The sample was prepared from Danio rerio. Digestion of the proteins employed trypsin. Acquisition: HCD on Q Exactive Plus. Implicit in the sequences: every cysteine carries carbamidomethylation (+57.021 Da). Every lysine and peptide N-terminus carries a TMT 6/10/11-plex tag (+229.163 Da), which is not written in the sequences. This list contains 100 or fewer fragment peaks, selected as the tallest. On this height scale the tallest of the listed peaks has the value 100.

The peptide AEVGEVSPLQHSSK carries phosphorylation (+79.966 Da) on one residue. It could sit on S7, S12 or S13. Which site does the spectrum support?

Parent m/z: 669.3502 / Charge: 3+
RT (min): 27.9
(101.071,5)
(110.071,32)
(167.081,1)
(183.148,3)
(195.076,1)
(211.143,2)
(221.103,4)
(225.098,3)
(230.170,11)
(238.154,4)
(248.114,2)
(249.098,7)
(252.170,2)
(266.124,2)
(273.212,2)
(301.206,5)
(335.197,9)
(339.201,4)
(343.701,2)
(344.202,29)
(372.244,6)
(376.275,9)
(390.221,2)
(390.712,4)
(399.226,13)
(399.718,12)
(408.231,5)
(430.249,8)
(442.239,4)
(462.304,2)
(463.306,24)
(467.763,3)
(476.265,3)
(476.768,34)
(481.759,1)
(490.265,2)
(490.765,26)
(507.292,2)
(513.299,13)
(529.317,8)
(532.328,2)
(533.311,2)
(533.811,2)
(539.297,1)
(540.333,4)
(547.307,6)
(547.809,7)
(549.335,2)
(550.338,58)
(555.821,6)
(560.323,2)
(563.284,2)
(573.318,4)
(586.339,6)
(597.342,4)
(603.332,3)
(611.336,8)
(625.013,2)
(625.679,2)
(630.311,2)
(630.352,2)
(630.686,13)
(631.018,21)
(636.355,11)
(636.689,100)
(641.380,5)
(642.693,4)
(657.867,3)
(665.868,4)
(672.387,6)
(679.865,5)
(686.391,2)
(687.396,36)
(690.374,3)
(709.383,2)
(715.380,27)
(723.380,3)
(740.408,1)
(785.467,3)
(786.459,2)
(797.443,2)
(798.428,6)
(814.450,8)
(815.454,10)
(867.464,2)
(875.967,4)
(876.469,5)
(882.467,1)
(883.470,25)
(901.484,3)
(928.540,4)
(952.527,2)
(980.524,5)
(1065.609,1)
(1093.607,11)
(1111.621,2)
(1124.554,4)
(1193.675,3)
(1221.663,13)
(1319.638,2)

site: S7 | peptide: AEVGEVS[+79.9663]PLQHSSK. S7, not S12, is consistent with y4++ at 344.202, y3 at 550.338 and y4 at 687.396. With the modification on S7 there is a fit to y4++ at 344.202, y3 at 550.338 and y4 at 687.396; with it on S13 there is not.

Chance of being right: 99%
Peak annotations: immonium Q (101.07) | immonium H (110.07) | PL-CO internal (183.15) | PL internal (211.14) | HS internal (225.10) | intact tag (230.17) | QH internal (266.12) | a1 (273.21) | b1 (301.21) | y4-H2O++ (335.20) | PLQ internal (339.20) | y4++ (344.20) | y1 (376.28) | y5-H2O++ (399.23) | y5-NH3++ (399.72) | y5++ (408.23) | b2 (430.25) | y2 (463.31) | y7++ (513.30) | b3 (529.32) | y3-H2O (532.33) | y3-NH3 (533.31) | y8-H3PO4++ (547.81) | y3 (550.34) | b4 (586.34) | y9-H3PO4++ (597.34) | prec-H3PO4+++ (636.69) | b11-H3PO4++ (679.87) | y4 (687.40) | y11-H3PO4++ (690.37) | b5 (715.38) | b12-H3PO4++ (723.38) | a6 (786.46) | y5-H2O (797.44) | y5-NH3 (798.43) | b6 (814.45) | y5 (815.45) | b7-H3PO4 (883.47) | y6 (928.54) | b8-H3PO4 (980.52) | b9-H3PO4 (1093.61) | y9-H3PO4 (1193.68) | b10-H3PO4 (1221.66) | b10 (1319.64)